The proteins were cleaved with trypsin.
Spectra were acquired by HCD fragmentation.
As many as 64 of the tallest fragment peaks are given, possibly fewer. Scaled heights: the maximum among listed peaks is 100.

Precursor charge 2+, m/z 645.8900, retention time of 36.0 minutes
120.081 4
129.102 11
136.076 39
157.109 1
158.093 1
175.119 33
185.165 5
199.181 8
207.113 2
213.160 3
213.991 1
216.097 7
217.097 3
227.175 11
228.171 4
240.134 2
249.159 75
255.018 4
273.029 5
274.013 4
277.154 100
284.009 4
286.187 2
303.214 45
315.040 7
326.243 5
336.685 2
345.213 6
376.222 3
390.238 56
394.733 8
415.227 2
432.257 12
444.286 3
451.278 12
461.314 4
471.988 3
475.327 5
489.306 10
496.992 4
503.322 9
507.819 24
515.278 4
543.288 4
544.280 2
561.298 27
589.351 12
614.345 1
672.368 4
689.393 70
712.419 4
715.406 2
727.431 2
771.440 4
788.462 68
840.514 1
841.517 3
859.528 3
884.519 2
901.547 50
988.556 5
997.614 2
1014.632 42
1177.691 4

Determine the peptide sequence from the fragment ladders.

Taking the precursor at m/z 645.8900 with its charge of 2+, we get a neutral mass of 1289.765 Da.

For the y series, read from the C-terminus and start from water plus a proton (19.018):
y1 175.119: +156.101 = R
y2 303.214: +128.095 = K
y3 432.257: +129.043 = E
y4 561.298: +129.041 = E
y5 689.393: +128.095 = K
y6 788.462: +99.069 = V
y7 901.547: +113.085 = L/I
y8 1014.632: +113.085 = L/I
y9 1177.691: +163.059 = Y
Step from the last y ion to MH+: 113.08 = L/I

b series (read from the N-terminus; start 1.007, a proton):
b2 277.154: +276.147 = a gap, perhaps L/I + Y
b3 390.238: +113.084 = L/I
b4 503.322: +113.084 = L/I
b? 859.528: +356.206 = an unassigned stretch
Interval from the last b ion to the full peptide (MH+ less H2O): 413.23 = an unassigned stretch

IYLLVKEEKR is the matched peptide, and its calculated mass is 1289.771 Da. The ladders do not distinguish L from I.

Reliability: near certain
Peak labels:
mz,ion
136.08,Y immonium
157.11,y1-H2O
158.09,y1-NH3
175.12,y1
185.17,int. LV-CO
199.18,int. LL-CO
213.16,int. LV
227.18,int. LL
228.17,int. VK
249.16,a2
277.15,b2
286.19,y2-NH3
303.21,y2
326.24,int. LLV
336.69,y5-NH3++
390.24,b3
394.73,y6++
415.23,y3-NH3
432.26,y3
451.28,y7++
475.33,a4
489.31,int. YLLV
503.32,b4
507.82,y8++
543.29,y4-H2O
561.30,y4
589.35,y9++
672.37,y5-NH3
689.39,y5
771.44,y6-NH3
788.46,y6
841.52,b7-H2O
859.53,b7
884.52,y7-NH3
901.55,y7
1014.63,y8
1177.69,y9